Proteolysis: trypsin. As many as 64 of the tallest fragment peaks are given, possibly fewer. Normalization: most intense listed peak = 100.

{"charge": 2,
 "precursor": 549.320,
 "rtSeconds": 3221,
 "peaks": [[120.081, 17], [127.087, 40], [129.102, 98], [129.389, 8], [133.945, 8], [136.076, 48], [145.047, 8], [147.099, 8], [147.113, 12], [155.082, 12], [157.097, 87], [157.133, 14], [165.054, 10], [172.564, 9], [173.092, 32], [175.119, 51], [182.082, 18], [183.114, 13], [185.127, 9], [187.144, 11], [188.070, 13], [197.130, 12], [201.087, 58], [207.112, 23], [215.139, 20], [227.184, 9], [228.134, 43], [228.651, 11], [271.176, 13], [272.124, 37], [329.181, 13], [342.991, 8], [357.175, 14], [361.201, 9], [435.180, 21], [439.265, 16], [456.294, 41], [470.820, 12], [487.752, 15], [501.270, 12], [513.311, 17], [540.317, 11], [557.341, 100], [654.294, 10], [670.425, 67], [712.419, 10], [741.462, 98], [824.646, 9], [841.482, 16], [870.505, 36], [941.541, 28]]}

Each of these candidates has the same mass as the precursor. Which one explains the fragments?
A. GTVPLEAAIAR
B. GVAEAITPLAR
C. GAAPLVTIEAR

GVAEAITPLAR, candidate B.

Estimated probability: 99%
Explained peaks: 175.119: y1, 456.294: y4, 557.341: y5, 670.425: y6, 741.462: y7, 870.505: y8, 941.541: y9, 157.097: b2, 228.134: b3, 357.175: b4, 439.265: y4-NH3, 129.102: a2, 329.181: a4, 540.317: prec-H2O(2+), 157.133: internal-AI-CO, 173.092: internal-AE-CO, 185.127: internal-AI, 187.144: internal-IT-CO, 197.130: internal-IT-H2O, 201.087: internal-AE, 215.139: internal-IT, 272.124: internal-AEA